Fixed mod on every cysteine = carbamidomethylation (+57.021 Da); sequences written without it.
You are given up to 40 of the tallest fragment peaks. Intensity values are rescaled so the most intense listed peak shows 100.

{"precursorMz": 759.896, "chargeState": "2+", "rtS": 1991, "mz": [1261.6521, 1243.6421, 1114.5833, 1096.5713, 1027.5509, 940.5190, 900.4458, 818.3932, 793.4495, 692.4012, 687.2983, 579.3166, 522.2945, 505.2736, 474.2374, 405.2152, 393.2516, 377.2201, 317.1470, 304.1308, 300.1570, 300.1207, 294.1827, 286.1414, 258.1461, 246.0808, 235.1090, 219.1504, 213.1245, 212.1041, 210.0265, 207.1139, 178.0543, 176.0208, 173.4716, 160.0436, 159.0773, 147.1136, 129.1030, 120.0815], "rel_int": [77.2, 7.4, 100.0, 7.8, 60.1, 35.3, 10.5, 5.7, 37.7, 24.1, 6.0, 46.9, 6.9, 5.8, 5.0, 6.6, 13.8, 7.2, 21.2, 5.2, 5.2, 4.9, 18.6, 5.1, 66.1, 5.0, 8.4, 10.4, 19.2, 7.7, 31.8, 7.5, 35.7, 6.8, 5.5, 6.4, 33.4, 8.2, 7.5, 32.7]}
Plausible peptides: {"TGVFSSFTIGEVFK": "near certain, 99%"}
Mods: none | Calculated mass: 1517.7766 Da | Intensity explained: 78% | Bond coverage: 12 of 13 | Measured neutral mass: 1517.777 Da | Stretches of unproven order: T1-G2
Annotation: 147.1136 (y1) | 294.1827 (y2) | 393.2516 (y3) | 522.2945 (y4) | 579.3166 (y5) | 692.4012 (y6) | 793.4495 (y7) | 940.5190 (y8) | 1027.5509 (y9) | 1114.5833 (y10) | 1261.6521 (y11) | 159.0773 (b2) | 258.1461 (b3) | 405.2152 (b4) | 129.1030 (y1-H2O) | 505.2736 (y4-NH3) | 1096.5713 (y10-H2O) | 1243.6421 (y11-H2O) | 474.2374 (b5-H2O) | 377.2201 (a4) | 207.1139 (int. FS-CO) | 235.1090 (int. FS) | 286.1414 (int. GEV) | 300.1570 (int. IGE) | 120.0815 (imm. F)

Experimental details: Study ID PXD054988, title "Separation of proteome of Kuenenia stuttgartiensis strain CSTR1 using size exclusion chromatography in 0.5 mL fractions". The sample comes from Candidatus Kuenenia stuttgartensis. Experimental condition: run type: fraction series; strain: CSTR1; material: cell extract; extract: size exclusion fraction F3 (0.5 mL); fraction: F3. The enzyme used for digestion was trypsin. Precursors were fragmented using HCD; instrument: Orbitrap Fusion.